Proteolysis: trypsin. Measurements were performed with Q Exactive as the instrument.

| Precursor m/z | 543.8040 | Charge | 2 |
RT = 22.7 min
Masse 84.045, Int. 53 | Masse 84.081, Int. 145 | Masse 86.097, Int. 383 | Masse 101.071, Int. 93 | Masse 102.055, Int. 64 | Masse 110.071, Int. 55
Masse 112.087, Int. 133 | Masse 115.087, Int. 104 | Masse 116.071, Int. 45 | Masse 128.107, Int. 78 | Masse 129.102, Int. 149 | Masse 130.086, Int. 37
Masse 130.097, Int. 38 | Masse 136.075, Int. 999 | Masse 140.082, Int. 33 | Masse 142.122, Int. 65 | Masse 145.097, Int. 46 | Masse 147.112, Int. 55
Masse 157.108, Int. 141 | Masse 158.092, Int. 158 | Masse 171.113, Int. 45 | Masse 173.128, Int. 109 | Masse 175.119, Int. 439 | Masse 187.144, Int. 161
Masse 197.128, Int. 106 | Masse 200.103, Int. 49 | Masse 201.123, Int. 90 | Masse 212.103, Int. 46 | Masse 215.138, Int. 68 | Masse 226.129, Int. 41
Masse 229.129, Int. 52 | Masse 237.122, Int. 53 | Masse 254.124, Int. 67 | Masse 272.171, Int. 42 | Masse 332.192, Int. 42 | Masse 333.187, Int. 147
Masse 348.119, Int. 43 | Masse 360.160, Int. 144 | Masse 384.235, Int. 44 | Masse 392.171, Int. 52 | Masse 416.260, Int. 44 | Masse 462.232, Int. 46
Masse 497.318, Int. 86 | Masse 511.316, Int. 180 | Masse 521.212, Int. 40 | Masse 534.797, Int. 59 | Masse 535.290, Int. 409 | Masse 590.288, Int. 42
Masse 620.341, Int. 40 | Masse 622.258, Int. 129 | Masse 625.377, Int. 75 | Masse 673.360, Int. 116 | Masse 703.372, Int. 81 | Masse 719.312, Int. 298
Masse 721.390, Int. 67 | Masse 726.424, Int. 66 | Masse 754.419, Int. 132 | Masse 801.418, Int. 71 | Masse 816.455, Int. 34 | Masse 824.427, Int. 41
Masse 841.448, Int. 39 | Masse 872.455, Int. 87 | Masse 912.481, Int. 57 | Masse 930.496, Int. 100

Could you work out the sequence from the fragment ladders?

Since the precursor at m/z 543.8040 has charge 2+, its neutral mass is 1085.593 Da.

We read the y series from the C-terminus, starting from water plus a proton (19.018):
y1 175.119: +156.101 = R
y3 333.187: +158.068 = maybe A + S, or G + T; order not shown
y4 462.232: +129.045 = E
y5 590.288: +128.056 = Q
y6 703.372: +113.084 = L/I
y7 816.455: +113.083 = L/I
y8 930.496: +114.041 = N
Spacing between the final y ion and MH+: 156.10 = R

b series, read from the N-terminus, beginning at a proton (1.007):
b? 384.235: +383.228 = unidentified residues
b? 497.318: +113.083 = L/I
b? 625.377: +128.059 = Q
b? 754.419: +129.042 = E
b? 841.448: +87.029 = S
b? 912.481: +71.033 = A
Step from the last b ion to MH+ less water: 156.11 = R

The spectrum matches RNILQESAR, whose calculated mass is 1085.594 Da. Telling L from I takes more than these masses.

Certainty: almost certain
Identified fragments: 175.12: y1 +R | 333.19: y3 +SA | 462.23: y4 +E | 590.29: y5 +Q | 703.37: y6 +L | 816.46: y7 +I | 930.50: y8 +N | 384.24: b3 +RNI | 497.32: b4 +L | 625.38: b5 +Q | 754.42: b6 +E | 841.45: b7 +S | 912.48: b8 +A | 157.11: y1-18 | 158.09: y1-17 | 229.13: y2-17 | 254.12: b2-17 | 824.43: b7-17 | 726.42: a6 | 534.80: parent-18^2 | 535.29: parent-17^2 | 84.05: Imm-E-18 | 86.10: Imm-L/I | 101.07: Imm-Q | 102.06: Imm-E | 112.09: Imm-R-17